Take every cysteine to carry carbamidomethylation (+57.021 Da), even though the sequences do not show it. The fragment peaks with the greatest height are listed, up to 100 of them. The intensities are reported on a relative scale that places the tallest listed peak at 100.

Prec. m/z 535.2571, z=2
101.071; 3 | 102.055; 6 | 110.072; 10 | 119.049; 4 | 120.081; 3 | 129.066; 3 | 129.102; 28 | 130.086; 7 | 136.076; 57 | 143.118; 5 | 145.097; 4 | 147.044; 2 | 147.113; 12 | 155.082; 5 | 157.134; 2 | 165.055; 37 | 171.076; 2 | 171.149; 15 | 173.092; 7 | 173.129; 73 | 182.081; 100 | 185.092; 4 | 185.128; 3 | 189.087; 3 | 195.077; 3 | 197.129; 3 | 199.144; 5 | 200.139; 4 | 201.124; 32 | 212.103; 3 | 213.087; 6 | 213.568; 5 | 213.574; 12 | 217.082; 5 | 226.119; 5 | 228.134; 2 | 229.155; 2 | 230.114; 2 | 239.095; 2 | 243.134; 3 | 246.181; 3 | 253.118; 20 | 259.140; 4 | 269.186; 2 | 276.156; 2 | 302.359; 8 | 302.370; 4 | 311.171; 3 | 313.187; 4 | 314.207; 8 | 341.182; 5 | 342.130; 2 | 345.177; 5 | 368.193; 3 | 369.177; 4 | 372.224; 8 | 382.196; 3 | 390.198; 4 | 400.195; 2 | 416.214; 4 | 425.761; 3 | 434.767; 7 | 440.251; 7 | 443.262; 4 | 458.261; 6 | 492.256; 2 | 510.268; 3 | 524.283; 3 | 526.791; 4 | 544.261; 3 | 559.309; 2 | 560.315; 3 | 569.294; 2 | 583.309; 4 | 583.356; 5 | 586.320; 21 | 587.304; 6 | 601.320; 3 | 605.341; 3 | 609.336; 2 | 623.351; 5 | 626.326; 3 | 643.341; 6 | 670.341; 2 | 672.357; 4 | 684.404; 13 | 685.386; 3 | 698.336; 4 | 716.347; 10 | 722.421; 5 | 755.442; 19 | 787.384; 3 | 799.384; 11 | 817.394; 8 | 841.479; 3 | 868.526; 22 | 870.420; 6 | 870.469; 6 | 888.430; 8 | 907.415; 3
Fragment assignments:
102.055,immonium E
136.076,immonium Y
182.081,y1+
189.087,a2+
217.082,b2+
253.118,y2+
345.177,b3+
400.195,b7-H2O++
440.251,b4-H2O+
458.261,b4+
559.309,a5+
569.294,b5-H2O+
587.304,b5+
698.336,b6-H2O+
716.347,b6+
799.384,b7-H2O+
817.394,b7+
870.420,b8-H2O+
888.430,b8+
Candidate: TDKLEETAY
ID confidence: confident, 99%
Modifications: none
Molecular formula: C46H72N10O19
Calculated mass: 1068.4975 Da
Mass error: +2.0 ppm
Cleavages seen: 7 of 8
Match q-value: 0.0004
Cleavage: one end was not made by the enzyme
Order not fixed by the main ion series: T1-D2

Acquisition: Sampled organism(s): Legionella pneumophila. The protease used was trypsin. MS/MS on Q Exactive, fragmentation by HCD.